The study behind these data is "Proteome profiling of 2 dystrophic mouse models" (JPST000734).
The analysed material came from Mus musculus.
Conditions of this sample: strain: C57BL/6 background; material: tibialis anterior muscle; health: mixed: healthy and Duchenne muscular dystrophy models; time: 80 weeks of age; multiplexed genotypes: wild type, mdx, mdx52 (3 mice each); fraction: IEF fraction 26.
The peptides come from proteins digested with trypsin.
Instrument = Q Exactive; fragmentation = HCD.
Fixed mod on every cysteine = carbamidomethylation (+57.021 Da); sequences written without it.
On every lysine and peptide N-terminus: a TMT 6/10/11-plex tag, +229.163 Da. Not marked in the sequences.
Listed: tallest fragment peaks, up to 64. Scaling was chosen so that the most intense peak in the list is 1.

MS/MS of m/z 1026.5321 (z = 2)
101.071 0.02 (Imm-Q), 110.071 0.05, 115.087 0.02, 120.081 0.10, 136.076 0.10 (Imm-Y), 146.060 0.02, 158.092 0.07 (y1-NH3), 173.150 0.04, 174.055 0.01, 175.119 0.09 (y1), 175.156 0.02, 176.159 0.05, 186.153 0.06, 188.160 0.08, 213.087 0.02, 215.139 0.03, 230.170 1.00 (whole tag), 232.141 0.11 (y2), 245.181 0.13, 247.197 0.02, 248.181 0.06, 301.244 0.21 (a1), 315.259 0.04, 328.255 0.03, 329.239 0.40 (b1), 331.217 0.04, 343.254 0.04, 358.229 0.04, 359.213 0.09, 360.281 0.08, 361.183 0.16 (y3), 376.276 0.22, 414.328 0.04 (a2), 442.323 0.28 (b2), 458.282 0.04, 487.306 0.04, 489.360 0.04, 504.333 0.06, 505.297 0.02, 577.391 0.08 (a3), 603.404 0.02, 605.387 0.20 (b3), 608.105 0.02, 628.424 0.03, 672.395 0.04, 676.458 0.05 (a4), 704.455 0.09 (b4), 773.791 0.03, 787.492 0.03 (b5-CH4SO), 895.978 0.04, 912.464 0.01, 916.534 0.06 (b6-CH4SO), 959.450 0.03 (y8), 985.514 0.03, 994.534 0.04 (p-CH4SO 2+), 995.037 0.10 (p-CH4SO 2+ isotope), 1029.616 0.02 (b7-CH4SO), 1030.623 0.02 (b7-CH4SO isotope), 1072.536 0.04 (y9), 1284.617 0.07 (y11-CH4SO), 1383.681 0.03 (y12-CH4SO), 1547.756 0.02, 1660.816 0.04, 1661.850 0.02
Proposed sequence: VLYVM[+15.9949]ELLQNQDEGR (prob. 0.99)
PTMs: oxidation on M5
Chemical formula: C86[13C]4H147N22[15N]O29S
Monoisotopic mass: 2051.0560 Da
Precursor error: -3.1 ppm
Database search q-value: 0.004
From protein: Enhancer of mRNA-decapping protein 4 (Edc4, Q3UJB9)
Protein positions: 430-444
Stretches of unproven order: M5-E6, L8-D12